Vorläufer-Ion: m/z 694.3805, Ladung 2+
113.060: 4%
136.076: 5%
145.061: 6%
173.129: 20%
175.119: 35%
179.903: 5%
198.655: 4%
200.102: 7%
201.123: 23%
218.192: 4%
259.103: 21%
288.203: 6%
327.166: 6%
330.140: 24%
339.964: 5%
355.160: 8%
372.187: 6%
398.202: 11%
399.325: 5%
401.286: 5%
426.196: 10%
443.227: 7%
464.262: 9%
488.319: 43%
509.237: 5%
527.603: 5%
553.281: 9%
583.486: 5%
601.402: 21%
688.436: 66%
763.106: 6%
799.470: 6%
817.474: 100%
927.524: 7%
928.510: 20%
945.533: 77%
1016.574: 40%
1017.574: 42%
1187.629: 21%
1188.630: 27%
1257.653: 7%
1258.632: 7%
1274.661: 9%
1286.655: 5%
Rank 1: LSGNAQESISLIR (99%)
PTMs: none
Elemental formula: C58H102N18O21
Calculated mass: 1386.7467 Da
Precursor error: -0.2 ppm
Matched intensity: 88%
Order taken from the database: G3-N4
Identified fragments: {"145.06": "internal-SG", "173.13": "a(2)", "175.12": "y(1)", "200.10": "internal-AQ", "201.12": "b(2)", "259.10": "internal-SGN", "288.20": "y(2)", "330.14": "internal-SGNA", "355.16": "b(4)-NH3", "372.19": "b(4)", "401.29": "y(3)", "426.20": "b(5)-NH3", "443.23": "b(5)", "464.26": "y(8)-H2O^2", "488.32": "y(4)", "601.40": "y(5)", "688.44": "y(6)", "799.47": "y(7)-H2O", "817.47": "y(7)", "927.52": "y(8)-H2O", "928.51": "y(8)-NH3", "945.53": "y(8)", "1016.57": "y(9)", "1017.57": "y(9) iso1", "1187.63": "y(11)", "1188.63": "y(11) iso1", "1257.65": "y(12)-NH3", "1274.66": "y(12)"}

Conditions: Sample from Clostridioides difficile 630. Recorded for this sample: strain: 630Δerm; genotype: wild type; material: cells; medium: brain heart infusion; treatment: none (control, before nisin); time: 0 min; extract: membrane fraction; method: Q Exactive, top10 DDA. The digestion used trypsin. Which fragmentation method? HCD.